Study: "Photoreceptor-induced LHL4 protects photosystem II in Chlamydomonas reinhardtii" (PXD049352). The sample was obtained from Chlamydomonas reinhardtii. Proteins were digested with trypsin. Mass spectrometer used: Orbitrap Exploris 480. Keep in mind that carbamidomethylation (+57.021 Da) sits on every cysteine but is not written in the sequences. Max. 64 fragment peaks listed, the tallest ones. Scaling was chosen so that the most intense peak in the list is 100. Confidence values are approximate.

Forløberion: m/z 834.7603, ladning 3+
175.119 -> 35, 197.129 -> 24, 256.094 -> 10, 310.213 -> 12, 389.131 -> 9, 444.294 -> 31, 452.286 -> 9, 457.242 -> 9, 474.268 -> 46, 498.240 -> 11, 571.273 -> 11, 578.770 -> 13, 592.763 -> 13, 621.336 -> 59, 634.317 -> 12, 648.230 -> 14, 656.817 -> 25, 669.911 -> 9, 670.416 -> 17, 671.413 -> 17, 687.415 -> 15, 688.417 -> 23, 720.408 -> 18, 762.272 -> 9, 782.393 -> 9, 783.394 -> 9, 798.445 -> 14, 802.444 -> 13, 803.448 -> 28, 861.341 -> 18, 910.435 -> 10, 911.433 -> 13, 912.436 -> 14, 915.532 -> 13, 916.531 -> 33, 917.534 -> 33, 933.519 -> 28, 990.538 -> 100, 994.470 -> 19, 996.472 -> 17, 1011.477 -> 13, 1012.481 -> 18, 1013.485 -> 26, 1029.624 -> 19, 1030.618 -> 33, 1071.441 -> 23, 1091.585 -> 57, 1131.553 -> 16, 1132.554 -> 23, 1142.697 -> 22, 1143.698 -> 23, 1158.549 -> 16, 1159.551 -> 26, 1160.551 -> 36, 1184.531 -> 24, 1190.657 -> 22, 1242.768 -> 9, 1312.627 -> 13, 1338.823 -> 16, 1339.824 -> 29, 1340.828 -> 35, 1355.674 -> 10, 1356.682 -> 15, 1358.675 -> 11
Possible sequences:
* N[Ammonia-loss]SADCVNVDLLKVTGVNVFPTTR: weak, 50%
* NSADCVN[Ammonia-loss]VDLLKVTGVNVFPTTR: very weak, 20%
Explained peaks under the best match: 175.119 y(1), 256.094 b(3), 457.242 y(4)-17, 474.268 y(4), 621.336 y(5), 656.817 b(12)^2+, 720.408 y(6), 933.519 y(8), 990.538 y(9), 1071.441 b(10), 1091.585 y(10), 1184.531 b(11), 1190.657 y(11), 1312.627 b(12)